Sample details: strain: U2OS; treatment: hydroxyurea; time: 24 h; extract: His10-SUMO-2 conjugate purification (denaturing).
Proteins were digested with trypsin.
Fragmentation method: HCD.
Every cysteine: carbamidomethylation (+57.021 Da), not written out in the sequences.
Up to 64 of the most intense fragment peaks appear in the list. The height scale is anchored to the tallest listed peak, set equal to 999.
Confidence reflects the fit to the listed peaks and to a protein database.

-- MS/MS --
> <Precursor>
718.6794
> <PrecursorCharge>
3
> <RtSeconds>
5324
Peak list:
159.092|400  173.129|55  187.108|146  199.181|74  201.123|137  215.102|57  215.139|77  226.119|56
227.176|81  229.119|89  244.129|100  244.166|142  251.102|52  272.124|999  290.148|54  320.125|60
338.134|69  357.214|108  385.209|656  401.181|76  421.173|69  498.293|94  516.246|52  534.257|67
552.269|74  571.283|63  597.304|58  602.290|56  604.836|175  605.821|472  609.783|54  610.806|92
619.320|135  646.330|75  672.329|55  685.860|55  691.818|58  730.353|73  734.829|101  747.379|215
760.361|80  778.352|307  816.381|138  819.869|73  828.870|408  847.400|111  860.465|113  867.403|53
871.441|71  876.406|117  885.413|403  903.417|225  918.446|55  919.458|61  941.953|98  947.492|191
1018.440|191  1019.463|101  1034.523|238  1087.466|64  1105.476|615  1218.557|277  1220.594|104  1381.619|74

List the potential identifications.
[Carbamyl]-DLLLTSSYLSDSGSTGEHTK
Match confidence: very strong, 99%
Could also be: nothing close

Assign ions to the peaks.
173.129 LS-CO internal, 199.181 LL-CO internal, 201.123 LS internal, 215.139 LT internal, 227.176 LL internal, 244.129 a2+, 251.102 SY internal, 272.124 b2+, 320.125 SSY-H2O internal, 338.134 SSY internal, 357.214 a3+, 385.209 b3+, 498.293 b4+, 571.283 y5+, 609.783 y12++, 672.329 y6+, 734.829 y14++, 778.352 y15++, 816.381 y8+, 819.869 y16-H2O++, 828.870 y16++, 876.406 y17-H2O++, 885.413 y17++, 903.417 y9+, 918.446 b8-H2O+, 941.953 y18++, 1018.440 y10+, 1087.466 y11-H2O+, 1105.476 y11+, 1218.557 y12+, 1381.619 y13+

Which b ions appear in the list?
b2, b3 and b4.

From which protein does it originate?
Amino acid transporter heavy chain SLC3A2 (SLC3A2, P08195), residues 397 to 416.